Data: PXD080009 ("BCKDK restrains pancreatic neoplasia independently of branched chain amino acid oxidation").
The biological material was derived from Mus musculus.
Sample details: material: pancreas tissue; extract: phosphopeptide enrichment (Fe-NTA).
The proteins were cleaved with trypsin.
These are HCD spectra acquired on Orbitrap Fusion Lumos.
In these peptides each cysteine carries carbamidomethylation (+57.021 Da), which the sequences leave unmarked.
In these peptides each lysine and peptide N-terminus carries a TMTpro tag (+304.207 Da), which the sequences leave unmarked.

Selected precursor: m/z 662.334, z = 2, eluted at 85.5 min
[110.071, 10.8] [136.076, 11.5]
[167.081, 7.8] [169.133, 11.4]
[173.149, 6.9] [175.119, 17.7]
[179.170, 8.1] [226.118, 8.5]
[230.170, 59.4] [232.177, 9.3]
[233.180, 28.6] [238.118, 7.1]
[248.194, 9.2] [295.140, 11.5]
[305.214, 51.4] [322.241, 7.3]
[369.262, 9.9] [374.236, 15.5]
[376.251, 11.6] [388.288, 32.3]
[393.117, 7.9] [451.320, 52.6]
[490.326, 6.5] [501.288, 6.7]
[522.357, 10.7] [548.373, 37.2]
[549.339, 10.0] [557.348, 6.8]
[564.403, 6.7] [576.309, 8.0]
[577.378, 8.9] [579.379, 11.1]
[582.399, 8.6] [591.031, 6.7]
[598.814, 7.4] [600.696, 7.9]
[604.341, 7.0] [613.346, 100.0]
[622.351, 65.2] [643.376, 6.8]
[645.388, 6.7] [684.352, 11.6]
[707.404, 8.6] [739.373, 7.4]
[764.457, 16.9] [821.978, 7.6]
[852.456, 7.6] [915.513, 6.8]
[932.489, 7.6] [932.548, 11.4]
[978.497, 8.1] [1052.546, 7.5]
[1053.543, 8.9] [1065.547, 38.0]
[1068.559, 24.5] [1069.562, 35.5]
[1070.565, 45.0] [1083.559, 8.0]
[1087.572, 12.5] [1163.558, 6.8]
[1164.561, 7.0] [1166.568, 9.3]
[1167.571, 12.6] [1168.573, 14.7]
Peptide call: S[+79.9663]LYGLGSSR
Reliability: 0.90
Competing matches: none
PTMs: phosphorylation on S1
Elemental formula: C48[13C]7H92N13[15N]2O20P
Matched intensity: 21%
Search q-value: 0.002
From protein: Keratin, type II cytoskeletal 7 (Krt7, Q9DCV7)
Measured neutral mass: 1322.653 Da
Residues the ladder does not order: G4-S8
Peak identities: 175.119 = y1, 576.309 = y6, 739.373 = y7, 852.456 = y8, 501.288 = y5-H2O, 707.404 = b4-H3PO4, 613.346 = prec-H3PO4++, 136.076 = Imm-Y, 305.214 = cleaved tag